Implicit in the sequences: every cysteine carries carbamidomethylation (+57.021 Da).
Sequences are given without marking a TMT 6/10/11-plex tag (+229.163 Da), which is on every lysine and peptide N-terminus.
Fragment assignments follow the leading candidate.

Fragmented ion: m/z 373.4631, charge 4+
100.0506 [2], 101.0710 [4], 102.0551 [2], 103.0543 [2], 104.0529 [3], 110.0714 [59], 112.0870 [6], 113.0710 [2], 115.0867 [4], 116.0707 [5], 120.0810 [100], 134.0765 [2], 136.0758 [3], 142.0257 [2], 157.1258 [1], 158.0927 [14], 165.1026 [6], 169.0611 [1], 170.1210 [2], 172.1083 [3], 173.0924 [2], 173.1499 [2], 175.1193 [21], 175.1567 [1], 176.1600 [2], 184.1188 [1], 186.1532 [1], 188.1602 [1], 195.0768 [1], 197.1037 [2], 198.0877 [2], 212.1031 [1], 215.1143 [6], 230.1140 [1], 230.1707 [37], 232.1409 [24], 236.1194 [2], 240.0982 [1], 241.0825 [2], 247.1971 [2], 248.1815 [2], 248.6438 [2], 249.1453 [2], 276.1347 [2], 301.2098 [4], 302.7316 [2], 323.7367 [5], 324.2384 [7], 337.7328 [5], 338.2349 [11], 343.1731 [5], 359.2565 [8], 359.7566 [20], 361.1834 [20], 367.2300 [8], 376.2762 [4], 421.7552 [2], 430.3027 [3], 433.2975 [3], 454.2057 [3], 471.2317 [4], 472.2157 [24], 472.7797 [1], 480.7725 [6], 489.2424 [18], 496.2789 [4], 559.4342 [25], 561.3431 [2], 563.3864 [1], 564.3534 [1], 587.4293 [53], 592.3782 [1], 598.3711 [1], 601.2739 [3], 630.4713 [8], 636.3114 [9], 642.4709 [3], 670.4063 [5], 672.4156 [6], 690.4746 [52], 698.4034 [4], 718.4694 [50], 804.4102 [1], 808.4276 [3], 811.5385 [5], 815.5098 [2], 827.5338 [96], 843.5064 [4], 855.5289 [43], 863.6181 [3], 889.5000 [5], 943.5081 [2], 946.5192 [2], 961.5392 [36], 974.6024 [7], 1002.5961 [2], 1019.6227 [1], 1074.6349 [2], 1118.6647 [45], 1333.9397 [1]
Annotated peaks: 101.0710 Q immonium | 102.0551 E immonium | 104.0529 M immonium | 110.0714 H immonium | 112.0870 R-NH3 immonium | 120.0810 F immonium | 158.0927 y1-NH3+ | 175.1193 y1+ | 215.1143 y2-NH3+ | 230.1707 intact tag | 232.1409 y2+ | 236.1194 y4-H2O++ | 276.1347 FQ internal | 343.1731 y3-H2O+ | 361.1834 y3+ | 471.2317 y4-H2O+ | 472.2157 y4-NH3+ | 489.2424 y4+ | 559.4342 a1+ | 587.4293 b1+ | 636.3114 y5+ | 690.4746 a2+ | 718.4694 b2+ | 827.5338 a3+ | 855.5289 b3+ | 974.6024 a4+ | 1002.5961 b4+
Peptide matches:
1. KMHFQEGR	almost certain, 99%
Chemical formula: C60[13C]8H109N17[15N]2O16S
Precursor error: +0.2 ppm
Cleavages seen: 7 of 7
Species: Homo sapiens
Stretches of unproven order: none

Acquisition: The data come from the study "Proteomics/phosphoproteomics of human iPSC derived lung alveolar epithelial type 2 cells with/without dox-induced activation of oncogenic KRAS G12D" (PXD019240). Source organism: Homo sapiens. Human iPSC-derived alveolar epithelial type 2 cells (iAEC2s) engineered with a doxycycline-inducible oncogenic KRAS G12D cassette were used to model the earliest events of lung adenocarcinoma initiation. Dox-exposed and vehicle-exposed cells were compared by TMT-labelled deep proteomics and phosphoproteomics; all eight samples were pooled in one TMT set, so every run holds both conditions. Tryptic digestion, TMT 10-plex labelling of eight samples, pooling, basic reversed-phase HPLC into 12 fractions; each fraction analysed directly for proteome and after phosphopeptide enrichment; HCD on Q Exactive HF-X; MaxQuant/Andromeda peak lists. Peptides were generated by digestion with trypsin. The data come from Q Exactive HF-X. Where isotope peaks gave a fragment's charge, it was converted to its singly charged m/z.